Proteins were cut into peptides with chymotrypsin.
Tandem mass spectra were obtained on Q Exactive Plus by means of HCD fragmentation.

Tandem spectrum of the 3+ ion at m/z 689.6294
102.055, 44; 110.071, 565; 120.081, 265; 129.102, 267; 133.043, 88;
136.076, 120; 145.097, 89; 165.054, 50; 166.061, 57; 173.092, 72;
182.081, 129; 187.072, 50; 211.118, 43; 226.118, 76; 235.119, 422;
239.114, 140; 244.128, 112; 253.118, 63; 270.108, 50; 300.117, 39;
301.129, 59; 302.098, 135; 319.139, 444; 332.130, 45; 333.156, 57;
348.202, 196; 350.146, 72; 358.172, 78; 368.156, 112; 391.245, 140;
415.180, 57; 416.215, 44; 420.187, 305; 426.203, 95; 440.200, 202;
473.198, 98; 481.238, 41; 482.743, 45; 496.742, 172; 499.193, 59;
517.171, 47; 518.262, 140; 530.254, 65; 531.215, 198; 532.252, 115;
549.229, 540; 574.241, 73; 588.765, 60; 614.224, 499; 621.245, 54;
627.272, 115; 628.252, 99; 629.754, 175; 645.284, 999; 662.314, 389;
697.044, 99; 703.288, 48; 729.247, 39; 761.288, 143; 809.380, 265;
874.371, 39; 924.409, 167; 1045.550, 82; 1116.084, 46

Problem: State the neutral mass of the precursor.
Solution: Multiplying (m/z − 1.00728) by 3 gives a neutral mass of 2065.866 Da.

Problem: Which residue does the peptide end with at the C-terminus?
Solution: The residue is tyrosine (Y).

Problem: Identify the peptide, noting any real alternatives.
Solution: ATDKNDPHLC[+47.9847]DFIETHY
Certainty: 0.90
Other candidates: none

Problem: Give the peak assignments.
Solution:
* 102.055 = Imm-E
* 110.071 = Imm-H
* 120.081 = Imm-F
* 136.076 = Imm-Y
* 145.097 = a2
* 173.092 = b2
* 182.081 = y1
* 211.118 = int. TH-28
* 235.119 = int. PH
* 239.114 = int. TH
* 244.128 = int. DK
* 270.108 = b3-18
* 301.129 = y2-18
* 319.139 = y2
* 348.202 = int. PHL
* 350.146 = int. DPH
* 358.172 = int. DKN
* 368.156 = int. ETH
* 416.215 = b4
* 420.187 = y3
* 440.200 = b8^2
* 473.198 = int. DKND
* 481.238 = int. IETH
* 496.742 = b9^2
* 499.193 = int. PHLC[+47.9847]
* 517.171 = int. HLC[+47.9847]D
* 530.254 = b5
* 531.215 = y4-18
* 549.229 = y4
* 614.224 = int. PHLC[+47.9847]D
* 621.245 = b11-17^2
* 627.272 = b6-18
* 628.252 = b6-17
* 629.754 = b11^2
* 645.284 = b6
* 662.314 = y5
* 703.288 = b12^2
* 761.288 = int. PHLC[+47.9847]DF
* 809.380 = y6
* 924.409 = y7

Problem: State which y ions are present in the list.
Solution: y1, y2, y3, y4, y5, y6 and y7.

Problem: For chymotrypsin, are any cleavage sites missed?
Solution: Yes: after L9 and F12 (2 in all).

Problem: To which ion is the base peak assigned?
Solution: The ion b6 gives the peak at m/z 645.284; it corresponds to the first 6 residues (ATDKND), charge 1+.